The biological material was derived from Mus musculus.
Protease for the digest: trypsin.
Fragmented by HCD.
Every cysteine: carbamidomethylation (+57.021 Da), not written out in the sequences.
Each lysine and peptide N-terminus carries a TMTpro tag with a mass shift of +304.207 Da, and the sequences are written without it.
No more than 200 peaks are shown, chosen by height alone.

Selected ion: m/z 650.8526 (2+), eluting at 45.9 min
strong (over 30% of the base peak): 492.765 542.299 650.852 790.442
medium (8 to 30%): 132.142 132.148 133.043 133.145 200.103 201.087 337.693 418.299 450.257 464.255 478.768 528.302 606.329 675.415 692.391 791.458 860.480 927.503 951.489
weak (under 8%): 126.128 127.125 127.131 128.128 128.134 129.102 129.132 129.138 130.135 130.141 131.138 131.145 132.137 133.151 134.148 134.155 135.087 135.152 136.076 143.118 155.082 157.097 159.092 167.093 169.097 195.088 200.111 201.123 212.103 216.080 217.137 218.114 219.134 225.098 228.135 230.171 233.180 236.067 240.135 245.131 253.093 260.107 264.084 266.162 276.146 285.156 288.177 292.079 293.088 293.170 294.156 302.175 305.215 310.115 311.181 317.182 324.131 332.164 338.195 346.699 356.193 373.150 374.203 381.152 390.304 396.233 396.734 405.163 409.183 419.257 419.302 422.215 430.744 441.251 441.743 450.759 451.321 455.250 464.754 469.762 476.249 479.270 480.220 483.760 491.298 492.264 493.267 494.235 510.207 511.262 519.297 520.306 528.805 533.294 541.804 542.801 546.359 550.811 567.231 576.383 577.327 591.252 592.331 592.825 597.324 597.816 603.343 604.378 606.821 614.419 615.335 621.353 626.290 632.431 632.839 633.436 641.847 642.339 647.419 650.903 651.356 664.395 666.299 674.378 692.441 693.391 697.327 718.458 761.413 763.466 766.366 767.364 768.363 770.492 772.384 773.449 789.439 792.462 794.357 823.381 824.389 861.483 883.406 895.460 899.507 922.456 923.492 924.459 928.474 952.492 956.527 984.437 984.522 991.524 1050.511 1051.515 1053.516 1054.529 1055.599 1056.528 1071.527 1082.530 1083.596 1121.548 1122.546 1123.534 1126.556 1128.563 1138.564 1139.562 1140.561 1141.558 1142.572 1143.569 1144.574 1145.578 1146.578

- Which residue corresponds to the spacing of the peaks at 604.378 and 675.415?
  The gap equals 71.037 and corresponds to alanine (A), which has a residue mass of 71.037.

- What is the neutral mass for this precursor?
  It comes to 1299.691 Da, via (m/z − 1.00728) × 2.

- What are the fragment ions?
  y2 +QA = 218.114; y3 +V = 317.182; y4 +G = 374.203; y5 +H = 511.262; y6 +D = 626.290; y7 +A = 697.327; y8 +W = 883.406; b1 +L = 418.299; b2 +W = 604.378; b3 +A = 675.415; b4 +D = 790.442; b5 +H = 927.503; b5(2+) = 464.255; b6 +G = 984.522; b6(2+) = 492.765; b7 +V = 1083.596; b7(2+) = 542.299; b8(2+) +Q = 606.329; y2-H2O = 200.103; y2-NH3 = 201.087; y4-H2O = 356.193; y5-NH3 = 494.235; b5-H2O(2+) = 455.250; b6-H2O(2+) = 483.760; b7-H2O(2+) = 533.294; b8-H2O(2+) = 597.324; b8-NH3(2+) = 597.816; a1 = 390.304; a2 = 576.383; a3 = 647.419; a5 = 899.507; a6 = 956.527; a7 = 1055.599; precursor-H2O(2+) = 641.847; precursor-NH3(2+) = 642.339; precursor(2+) = 650.852; internal GV-CO = 129.102; internal GV = 157.097; internal HG-CO = 167.093; internal HG = 195.088; internal DH-CO = 225.098; internal VQ = 228.135; internal DH = 253.093; internal GVQ = 285.156; internal HGV = 294.156; internal DHG = 310.115; internal ADH = 324.131; internal WAD = 373.150; internal ADHG = 381.152; internal DHGV = 409.183; internal HGVQ = 422.215; internal WADH = 510.207; immonium W = 159.092; intact tag = 305.215; tag reporter = 126.128; tag reporter = 127.125; tag reporter = 127.131; tag reporter = 128.128; tag reporter = 128.134; tag reporter = 129.132; tag reporter = 129.138; tag reporter = 130.135; tag reporter = 130.141; tag reporter = 131.138; tag reporter = 131.145; tag reporter = 132.137; tag reporter = 132.142; tag reporter = 132.148; tag reporter = 133.145; tag reporter = 133.151; tag reporter = 134.148; tag reporter = 134.155; tag reporter = 135.152; b1 iso1 = 419.302; b5(2+) iso1 = 464.754; b6(2+) iso1 = 493.267; b7(2+) iso1 = 542.801; precursor(2+) iso1 = 651.356

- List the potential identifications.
  1) LWADHGVQA | 0.99

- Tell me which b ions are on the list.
  b1, b2, b3, b4, b5, b6, b7 and b8.

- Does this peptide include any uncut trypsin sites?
  It has none.

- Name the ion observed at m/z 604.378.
  That's b2 at m/z 604.378, in other words the first 2 residues (LW), charge 1+.